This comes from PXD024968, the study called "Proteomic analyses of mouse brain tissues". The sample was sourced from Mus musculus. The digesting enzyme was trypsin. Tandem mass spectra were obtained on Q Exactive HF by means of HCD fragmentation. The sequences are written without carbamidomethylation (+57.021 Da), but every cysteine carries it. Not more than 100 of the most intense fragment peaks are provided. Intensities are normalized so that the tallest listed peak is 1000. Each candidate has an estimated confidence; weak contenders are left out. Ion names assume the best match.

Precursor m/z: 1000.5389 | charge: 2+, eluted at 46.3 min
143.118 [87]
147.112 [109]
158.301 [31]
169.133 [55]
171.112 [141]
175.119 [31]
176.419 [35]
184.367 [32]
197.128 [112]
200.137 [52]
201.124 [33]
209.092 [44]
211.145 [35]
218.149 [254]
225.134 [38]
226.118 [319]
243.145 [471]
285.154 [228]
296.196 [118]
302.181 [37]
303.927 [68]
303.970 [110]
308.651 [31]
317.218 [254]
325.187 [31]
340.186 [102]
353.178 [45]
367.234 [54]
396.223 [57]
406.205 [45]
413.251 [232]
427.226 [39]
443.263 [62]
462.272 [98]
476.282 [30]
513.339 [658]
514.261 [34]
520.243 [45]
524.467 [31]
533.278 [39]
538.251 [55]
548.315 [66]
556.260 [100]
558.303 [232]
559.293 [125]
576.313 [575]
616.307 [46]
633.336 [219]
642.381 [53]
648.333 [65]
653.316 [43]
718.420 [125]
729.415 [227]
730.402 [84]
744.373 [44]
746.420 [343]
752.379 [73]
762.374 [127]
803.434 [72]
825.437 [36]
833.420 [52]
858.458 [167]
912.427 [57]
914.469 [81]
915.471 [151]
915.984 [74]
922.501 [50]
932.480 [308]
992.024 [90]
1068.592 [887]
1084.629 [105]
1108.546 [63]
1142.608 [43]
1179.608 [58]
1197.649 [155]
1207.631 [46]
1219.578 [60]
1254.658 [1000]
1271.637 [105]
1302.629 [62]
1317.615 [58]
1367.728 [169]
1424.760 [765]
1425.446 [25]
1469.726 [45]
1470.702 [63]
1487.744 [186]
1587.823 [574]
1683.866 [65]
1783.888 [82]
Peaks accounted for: {"143.118": "a2", "147.112": "y1", "169.133": "int(PV-CO)", "171.112": "b2", "197.128": "int(PV)", "200.137": "y2-H2O", "201.124": "y2-NH3", "211.145": "int(PL)", "218.149": "y2", "243.145": "int(NK)", "285.154": "b3", "296.196": "int(PVV)", "317.218": "y3", "340.186": "int(EPL)", "367.234": "int(PVVA)", "396.223": "b4-NH3", "406.205": "int(NKY)", "413.251": "b4", "462.272": "int(KYGI)", "513.339": "y5", "548.315": "a5", "556.260": "int(PLESE)", "558.303": "b5-H2O", "559.293": "b5-NH3", "576.313": "b5", "616.307": "b6-NH3", "633.336": "b6", "642.381": "y6", "653.316": "int(PLESEP)", "718.420": "a7", "729.415": "y7", "744.373": "b14++", "746.420": "b7", "803.434": "b8", "833.420": "b16-H2O++", "858.458": "y8", "914.469": "b9-H2O", "932.480": "b9", "992.024": "p-NH3++", "1068.592": "y10", "1142.608": "b11", "1179.608": "y11-H2O", "1197.649": "y11", "1254.658": "y12", "1367.728": "y13", "1424.760": "y14", "1469.726": "b14-H2O", "1470.702": "b14-NH3", "1487.744": "b14", "1587.823": "y15", "1683.866": "b16"}
Best hit: AVNKYGIGEPLESEPVVAK
ID confidence: 99%
Molecular formula: C90H146N22O29
Calculated monoisotopic mass: 1999.0626 Da
Mass error: +0.3 ppm
Intensity explained: 80%
Bond coverage: 15 of 18
Protein match: Titin (Ttn, A2ASS6)
Protein positions: 28831-28849
Taxon: Mus musculus